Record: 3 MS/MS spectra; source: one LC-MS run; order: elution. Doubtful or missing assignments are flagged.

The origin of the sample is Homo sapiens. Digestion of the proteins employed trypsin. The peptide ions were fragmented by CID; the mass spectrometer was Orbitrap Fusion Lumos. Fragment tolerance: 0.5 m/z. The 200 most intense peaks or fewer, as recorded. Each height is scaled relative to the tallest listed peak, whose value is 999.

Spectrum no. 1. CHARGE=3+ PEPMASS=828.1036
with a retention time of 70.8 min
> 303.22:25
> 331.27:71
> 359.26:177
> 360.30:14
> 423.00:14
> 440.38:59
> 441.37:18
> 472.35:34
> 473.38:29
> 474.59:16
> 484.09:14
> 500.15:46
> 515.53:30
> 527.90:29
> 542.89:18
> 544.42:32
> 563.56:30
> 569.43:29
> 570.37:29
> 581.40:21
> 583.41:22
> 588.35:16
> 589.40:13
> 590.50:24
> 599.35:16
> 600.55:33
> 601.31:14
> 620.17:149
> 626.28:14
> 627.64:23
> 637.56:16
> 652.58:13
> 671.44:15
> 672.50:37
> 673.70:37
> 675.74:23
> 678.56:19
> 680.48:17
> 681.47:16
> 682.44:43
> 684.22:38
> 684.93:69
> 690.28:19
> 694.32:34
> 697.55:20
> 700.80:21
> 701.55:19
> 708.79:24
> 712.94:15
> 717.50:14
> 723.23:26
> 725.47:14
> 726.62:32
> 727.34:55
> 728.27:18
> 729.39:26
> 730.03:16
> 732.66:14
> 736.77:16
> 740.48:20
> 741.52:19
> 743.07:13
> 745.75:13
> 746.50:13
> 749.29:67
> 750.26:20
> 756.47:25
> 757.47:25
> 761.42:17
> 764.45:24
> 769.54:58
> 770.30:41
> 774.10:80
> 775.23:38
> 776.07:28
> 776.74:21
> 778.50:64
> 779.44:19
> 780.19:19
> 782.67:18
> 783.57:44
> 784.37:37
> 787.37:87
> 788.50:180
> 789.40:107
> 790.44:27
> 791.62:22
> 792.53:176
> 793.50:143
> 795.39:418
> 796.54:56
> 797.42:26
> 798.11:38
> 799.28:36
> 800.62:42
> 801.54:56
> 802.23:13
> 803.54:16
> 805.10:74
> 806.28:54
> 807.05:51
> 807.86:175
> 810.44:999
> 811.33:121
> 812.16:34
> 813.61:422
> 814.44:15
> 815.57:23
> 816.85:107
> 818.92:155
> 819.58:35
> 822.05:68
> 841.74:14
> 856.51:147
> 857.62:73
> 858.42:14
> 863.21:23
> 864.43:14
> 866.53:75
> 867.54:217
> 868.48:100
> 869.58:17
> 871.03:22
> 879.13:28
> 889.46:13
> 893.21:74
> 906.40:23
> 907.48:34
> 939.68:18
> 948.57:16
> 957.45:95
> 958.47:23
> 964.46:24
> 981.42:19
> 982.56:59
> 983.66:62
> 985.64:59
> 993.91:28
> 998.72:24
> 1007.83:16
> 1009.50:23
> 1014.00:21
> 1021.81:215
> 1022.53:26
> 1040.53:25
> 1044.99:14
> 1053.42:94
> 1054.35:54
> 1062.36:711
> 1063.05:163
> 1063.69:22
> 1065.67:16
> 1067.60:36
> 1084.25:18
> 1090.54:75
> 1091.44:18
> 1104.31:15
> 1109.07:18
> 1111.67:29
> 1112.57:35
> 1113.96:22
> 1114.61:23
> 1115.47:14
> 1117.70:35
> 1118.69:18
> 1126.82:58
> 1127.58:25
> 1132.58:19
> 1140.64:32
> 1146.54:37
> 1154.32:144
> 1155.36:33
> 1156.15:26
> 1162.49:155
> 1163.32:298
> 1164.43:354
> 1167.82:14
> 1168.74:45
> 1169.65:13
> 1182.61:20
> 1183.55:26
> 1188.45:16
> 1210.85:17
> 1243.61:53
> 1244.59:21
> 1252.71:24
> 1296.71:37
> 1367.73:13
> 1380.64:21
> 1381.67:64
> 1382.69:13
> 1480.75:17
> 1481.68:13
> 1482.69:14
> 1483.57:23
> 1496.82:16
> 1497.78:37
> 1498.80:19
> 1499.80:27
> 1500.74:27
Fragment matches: 303.22 = y2, 440.38 = y3, 620.17 = y8++, 813.61 = y11++, 1062.36 = y16++, 359.26 = b1, 856.51 = b6, 985.64 = b7, 1114.61 = b8, 1243.61 = b9, 1021.81 = b14++, 1154.32 = b16++, 331.27 = a1, 1053.42 = y16-H2O++ or y16-NH3++, 360.30 = b1 isotope, 441.37 = y3 isotope, 857.62 = b6 isotope, 1115.47 = b8 isotope, 1244.59 = b9 isotope
Top hit: [TMT6plex]-EPLTADEEEALK[TMT6plex]QEHQR selected as M+1
Est. probability: 0.80
Lower-ranked matches: [TMT6plex]-EPLTADEEEALK[TMT6plex]Q[Deamidated]EHQR - 0.15; [TMT6plex]-EPLTADEEEALK[TMT6plex]QEHQ[Deamidated]R - 0.05

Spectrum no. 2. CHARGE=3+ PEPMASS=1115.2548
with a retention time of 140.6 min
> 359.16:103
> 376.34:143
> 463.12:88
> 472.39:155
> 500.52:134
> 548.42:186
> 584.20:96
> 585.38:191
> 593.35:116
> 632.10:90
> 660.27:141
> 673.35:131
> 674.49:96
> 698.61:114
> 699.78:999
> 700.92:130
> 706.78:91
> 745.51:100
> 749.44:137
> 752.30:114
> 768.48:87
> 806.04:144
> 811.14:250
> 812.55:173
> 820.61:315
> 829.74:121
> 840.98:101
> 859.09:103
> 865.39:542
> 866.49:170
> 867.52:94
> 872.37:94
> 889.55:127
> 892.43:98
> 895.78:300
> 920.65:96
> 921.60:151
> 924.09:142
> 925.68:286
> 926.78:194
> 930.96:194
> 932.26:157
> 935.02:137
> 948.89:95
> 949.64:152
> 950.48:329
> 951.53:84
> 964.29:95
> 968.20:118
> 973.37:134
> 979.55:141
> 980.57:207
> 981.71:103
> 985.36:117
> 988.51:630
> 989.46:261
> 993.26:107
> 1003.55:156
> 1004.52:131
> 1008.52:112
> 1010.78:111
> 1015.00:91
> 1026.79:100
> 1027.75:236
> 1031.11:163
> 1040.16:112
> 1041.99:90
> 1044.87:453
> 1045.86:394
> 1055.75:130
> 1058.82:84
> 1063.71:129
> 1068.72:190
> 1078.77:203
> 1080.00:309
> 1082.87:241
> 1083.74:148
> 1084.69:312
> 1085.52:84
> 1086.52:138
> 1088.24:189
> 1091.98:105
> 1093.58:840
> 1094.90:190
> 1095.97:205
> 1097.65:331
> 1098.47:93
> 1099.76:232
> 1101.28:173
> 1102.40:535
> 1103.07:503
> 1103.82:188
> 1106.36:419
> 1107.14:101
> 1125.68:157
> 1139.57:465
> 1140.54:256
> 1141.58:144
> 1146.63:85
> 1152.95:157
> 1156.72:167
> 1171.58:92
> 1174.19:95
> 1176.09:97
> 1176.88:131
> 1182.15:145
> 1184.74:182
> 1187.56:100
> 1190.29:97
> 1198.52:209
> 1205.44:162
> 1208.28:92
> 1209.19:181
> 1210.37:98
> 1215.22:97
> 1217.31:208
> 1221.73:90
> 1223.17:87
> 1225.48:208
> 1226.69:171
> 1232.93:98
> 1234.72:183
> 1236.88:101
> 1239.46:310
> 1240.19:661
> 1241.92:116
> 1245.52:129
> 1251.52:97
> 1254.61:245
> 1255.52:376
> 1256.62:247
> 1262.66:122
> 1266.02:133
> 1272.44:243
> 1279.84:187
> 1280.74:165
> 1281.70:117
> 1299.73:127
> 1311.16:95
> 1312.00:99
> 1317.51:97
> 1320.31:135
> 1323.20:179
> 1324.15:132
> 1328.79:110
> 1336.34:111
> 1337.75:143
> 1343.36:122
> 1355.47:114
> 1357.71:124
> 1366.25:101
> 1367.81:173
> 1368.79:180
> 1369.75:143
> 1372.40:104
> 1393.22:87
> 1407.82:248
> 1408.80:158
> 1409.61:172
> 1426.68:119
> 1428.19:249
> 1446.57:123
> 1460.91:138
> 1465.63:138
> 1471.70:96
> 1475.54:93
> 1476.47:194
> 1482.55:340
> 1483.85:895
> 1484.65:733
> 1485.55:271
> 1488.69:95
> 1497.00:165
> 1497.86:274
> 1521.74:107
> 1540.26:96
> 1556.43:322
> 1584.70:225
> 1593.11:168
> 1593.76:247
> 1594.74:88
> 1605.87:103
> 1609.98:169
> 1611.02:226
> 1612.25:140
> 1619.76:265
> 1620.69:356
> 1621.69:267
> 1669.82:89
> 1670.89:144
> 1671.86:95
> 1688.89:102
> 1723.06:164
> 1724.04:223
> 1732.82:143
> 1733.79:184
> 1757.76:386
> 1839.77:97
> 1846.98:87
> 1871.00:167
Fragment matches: 376.34 = y1, 768.48 = y4, 865.39 = y5, 980.57 = y6, 1255.52 = y8, 1483.85 = y10, 1620.69 = y11, 1733.79 = y12, 1846.98 = y13, 924.09 = y13++, 1080.00 = y16++, 1323.20 = y21++, 1521.74 = y26++, 585.38 = b5, 812.55 = b7, 925.68 = b8, 1184.74 = b11, 699.78 = b13++, 1609.98 = b15, 1723.06 = b16, 988.51 = b18++, 1044.87 = b19++, 1102.40 = b20++, 1182.15 = b21++, 1239.46 = b22++, 1426.68 = b25++, 866.49 = y5 isotope, 926.78 = b8 isotope, 981.71 = y6 isotope, 1256.62 = y8 isotope, 1484.65 = y10 isotope, 1621.69 = y11 isotope
Top hit: [TMT6plex]-AGGLGINLTSANVVILHDIDC[Carbamidomethyl]N[Deamidated]PYNDK[TMT6plex] selected as M+1
Est. probability: 0.60
Lower-ranked matches: [TMT6plex]-AGGLGINLTSAN[Deamidated]VVILHDIDC[Carbamidomethyl]NPYNDK[TMT6plex] selected as M+1 - 0.15; [TMT6plex]-AGGLGINLTSANVVILHDIDC[Carbamidomethyl]NPYN[Deamidated]DK[TMT6plex] selected as M+1 - 0.05

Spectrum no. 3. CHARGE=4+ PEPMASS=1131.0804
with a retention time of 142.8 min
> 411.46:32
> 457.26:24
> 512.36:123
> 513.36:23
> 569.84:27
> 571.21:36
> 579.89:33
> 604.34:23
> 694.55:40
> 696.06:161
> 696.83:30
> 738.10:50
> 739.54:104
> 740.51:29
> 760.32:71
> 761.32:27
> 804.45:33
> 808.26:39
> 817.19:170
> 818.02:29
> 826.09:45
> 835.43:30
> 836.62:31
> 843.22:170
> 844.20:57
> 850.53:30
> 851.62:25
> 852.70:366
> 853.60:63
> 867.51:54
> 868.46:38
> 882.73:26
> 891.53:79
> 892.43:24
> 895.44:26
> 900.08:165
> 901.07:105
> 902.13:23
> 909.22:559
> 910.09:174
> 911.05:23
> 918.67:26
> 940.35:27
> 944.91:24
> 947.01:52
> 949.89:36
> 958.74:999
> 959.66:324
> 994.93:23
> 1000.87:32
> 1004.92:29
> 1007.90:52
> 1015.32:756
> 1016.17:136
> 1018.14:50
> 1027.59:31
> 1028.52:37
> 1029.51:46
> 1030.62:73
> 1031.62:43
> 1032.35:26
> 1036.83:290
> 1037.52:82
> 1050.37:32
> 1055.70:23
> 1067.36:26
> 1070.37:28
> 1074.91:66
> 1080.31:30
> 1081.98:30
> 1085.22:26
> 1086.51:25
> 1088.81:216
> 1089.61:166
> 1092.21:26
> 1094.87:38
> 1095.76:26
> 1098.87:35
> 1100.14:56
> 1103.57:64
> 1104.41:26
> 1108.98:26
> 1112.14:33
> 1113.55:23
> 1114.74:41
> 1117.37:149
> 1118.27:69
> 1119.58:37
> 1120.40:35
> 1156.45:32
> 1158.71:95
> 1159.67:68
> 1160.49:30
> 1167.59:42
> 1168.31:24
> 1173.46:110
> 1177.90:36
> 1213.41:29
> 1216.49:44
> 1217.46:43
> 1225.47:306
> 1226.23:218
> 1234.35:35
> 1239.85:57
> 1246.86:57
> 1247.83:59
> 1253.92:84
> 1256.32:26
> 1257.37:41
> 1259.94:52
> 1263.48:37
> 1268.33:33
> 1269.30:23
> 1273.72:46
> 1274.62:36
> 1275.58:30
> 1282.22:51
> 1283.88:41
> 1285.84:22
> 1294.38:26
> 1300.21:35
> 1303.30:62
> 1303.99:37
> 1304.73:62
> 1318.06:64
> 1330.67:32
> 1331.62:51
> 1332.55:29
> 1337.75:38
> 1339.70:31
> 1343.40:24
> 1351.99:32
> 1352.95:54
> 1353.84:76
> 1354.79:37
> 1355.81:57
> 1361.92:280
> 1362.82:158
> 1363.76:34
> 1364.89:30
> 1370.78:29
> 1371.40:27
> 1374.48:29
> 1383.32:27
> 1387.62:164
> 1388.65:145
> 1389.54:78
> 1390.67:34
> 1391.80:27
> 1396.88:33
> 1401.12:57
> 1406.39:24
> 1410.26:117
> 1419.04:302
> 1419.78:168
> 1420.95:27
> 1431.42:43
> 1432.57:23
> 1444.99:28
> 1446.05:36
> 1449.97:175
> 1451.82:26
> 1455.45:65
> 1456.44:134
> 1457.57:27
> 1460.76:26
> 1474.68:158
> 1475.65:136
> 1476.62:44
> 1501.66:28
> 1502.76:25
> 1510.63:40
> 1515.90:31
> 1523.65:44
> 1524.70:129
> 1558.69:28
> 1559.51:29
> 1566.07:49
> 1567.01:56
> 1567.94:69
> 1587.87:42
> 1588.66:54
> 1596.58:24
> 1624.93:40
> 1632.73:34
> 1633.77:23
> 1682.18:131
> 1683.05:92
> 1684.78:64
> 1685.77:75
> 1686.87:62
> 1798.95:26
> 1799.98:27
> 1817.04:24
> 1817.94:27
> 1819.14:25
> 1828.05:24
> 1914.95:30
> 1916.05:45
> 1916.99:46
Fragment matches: 512.36 = y4, 739.54 = y6, 867.51 = y7, 1030.62 = y8, 1158.71 = y9, 1273.72 = y10, 1330.67 = y11, 1387.62 = y12, 1474.68 = y13, 1587.87 = y14, 1684.78 = y15, 843.22 = y15++, 1036.83 = y19++, 1173.46 = y22++, 457.26 = b2, 604.34 = b3, 804.45 = b5, 696.06 = b8++, 817.19 = b10++, 852.70 = b11++, 1817.04 = b12, 909.22 = b12++, 1916.05 = b13, 958.74 = b13++, 1015.32 = b14++, 1088.81 = b15++, 1117.37 = b16++, 1225.47 = b18++, 1253.92 = b19++, 1361.92 = b21++, 1419.04 = b22++, 1682.18 = b28++, 900.08 = y16++ or b12-H2O++, 513.36 = y4 isotope, 740.51 = y6 isotope, 868.46 = y7 isotope, 1031.62 = y8 isotope, 1159.67 = y9 isotope, 1274.62 = y10 isotope, 1388.65 = y12 isotope, 1475.65 = y13 isotope, 1817.94 = b12 isotope, 1916.99 = b13 isotope
Top hit: [TMT6plex]-QVFAENK[TMT6plex]DEIALVLFGTDGTDNPLSGGDQYQNITVHR selected as M+1
Est. probability: 0.60
Lower-ranked matches: [TMT6plex]-QVFAENK[TMT6plex]DEIALVLFGTDGTDN[Deamidated]PLSGGDQYQNITVHR - 0.15